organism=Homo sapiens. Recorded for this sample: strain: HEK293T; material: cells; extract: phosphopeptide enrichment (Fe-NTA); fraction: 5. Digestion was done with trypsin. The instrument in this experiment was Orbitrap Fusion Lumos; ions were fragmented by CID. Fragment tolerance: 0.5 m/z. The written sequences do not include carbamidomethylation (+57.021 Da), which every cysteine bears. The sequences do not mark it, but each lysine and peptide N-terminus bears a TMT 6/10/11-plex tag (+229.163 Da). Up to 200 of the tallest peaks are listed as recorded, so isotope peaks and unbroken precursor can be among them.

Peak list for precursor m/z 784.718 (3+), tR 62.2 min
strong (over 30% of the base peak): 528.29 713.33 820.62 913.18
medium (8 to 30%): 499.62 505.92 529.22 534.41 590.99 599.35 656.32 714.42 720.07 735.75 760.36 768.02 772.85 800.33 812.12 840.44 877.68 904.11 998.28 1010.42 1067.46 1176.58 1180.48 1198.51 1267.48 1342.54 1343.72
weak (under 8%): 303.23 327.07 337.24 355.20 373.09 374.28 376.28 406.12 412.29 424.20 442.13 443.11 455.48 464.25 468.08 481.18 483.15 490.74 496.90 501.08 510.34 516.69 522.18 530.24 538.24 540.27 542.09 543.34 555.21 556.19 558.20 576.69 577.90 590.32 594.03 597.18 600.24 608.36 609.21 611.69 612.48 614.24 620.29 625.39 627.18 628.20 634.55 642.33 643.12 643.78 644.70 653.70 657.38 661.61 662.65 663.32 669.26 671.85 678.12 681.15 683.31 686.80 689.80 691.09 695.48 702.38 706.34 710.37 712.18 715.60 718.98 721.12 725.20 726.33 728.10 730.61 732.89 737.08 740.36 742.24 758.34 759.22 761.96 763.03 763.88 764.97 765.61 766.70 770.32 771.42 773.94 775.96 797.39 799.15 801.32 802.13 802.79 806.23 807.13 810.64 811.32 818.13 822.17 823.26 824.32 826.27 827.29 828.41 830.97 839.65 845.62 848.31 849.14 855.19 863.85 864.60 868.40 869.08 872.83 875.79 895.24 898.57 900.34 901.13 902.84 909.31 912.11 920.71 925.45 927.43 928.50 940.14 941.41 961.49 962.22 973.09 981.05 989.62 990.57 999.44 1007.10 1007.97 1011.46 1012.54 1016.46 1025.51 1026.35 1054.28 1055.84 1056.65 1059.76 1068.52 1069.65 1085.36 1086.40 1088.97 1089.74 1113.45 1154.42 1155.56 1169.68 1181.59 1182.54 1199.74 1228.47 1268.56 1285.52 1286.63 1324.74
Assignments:
m/z 528.29: y6
m/z 599.35: y7
m/z 656.32: y8
m/z 713.33: y9
m/z 800.33: y10
m/z 1010.42: y12
m/z 505.92: y12++
m/z 1067.46: y13
m/z 534.41: y13++
m/z 597.18: b3
m/z 712.18: b4
m/z 927.43: b6
m/z 998.28: b7
m/z 499.62: b7++
m/z 1085.36: b8
m/z 1198.51: b9
m/z 1285.52: b10
m/z 1342.54: b11
m/z 720.07: b12++
m/z 877.68: b16++
m/z 913.18: b17++
m/z 909.31: b6-H2O
m/z 1180.48: b9-H2O
m/z 768.02: b13-H2O++
m/z 863.85: b17-H3PO4++
m/z 904.11: b17-H2O++
m/z 820.62: b14++ or y19++
m/z 1267.48: b10-H2O or y15
m/z 529.22: y6 isotope
m/z 600.24: y7 isotope
m/z 657.38: y8 isotope
m/z 714.42: y9 isotope
m/z 801.32: y10 isotope
m/z 928.50: b6 isotope
m/z 999.44: b7 isotope
m/z 1011.46: y12 isotope
m/z 1068.52: y13 isotope
m/z 1086.40: b8 isotope
m/z 1181.59: b9-H2O isotope
m/z 1286.63: b10 isotope
m/z 1343.72: b11 isotope
Suggested sequence: SS(+79.97)IDSQASLSGPLSGGAPGAGAR
Probability correct: 55%
Could also be: SSIDS(+79.97)QASLSGPLSGGAPGAGAR (20%); S(+79.97)SIDSQASLSGPLSGGAPGAGAR (20%)
The site of the modification is ambiguous.
Protein: Coiled-coil domain-containing protein 85C (CCDC85C, A6NKD9)
Protein's organism: Homo sapiens
Measured neutral mass: 2351.132 Da